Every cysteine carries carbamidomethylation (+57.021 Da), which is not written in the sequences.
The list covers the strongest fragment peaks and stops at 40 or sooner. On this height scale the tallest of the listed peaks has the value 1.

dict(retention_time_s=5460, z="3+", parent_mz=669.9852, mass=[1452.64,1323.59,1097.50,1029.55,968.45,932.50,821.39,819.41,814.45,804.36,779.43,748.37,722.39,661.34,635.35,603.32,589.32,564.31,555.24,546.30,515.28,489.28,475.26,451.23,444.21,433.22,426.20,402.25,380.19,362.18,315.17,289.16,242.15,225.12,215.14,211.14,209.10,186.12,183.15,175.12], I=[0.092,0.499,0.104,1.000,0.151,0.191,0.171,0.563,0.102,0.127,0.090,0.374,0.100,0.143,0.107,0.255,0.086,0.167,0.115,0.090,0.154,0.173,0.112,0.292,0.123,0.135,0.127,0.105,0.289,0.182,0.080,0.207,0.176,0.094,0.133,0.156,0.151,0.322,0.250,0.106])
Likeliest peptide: IQEGKEPEEFW[+31.9898]NSLGGR (90%)
Modifications: dioxidation on W11
Mass error: +0.2 ppm
Backbone bonds with an ion: 11 of 16
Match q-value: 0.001
From protein: Scinderin (Scin, Q60604)
Residues: 580-596
Residues whose order the peaks leave open: I1-Q2, E3-K5, P7-E8
Fragment annotation: 175.12 is y(1)+ | 289.16 is y(3)+ | 402.25 is y(4)+ | 489.28 is y(5)+ | 603.32 is y(6)+ | 821.39 is y(7)+ | 968.45 is y(8)+ | 1097.50 is y(9)+ | 1323.59 is y(11)+ | 1452.64 is y(12)+ | 242.15 is b(2)+ | 804.36 is y(7)-NH3+ | 225.12 is b(2)-NH3+ | 315.17 is EGK internal | 444.21 is EGKE internal

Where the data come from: Organism: Mus musculus. The sample: strain: Pkd1 flox/flox; Pax8rtTA; TetOCre; material: primary kidney cell culture; extract: anti-Anks3 immunoprecipitate, 75 kDa gel band. The sample was digested using trypsin. Acquisition was done on Q Exactive Plus.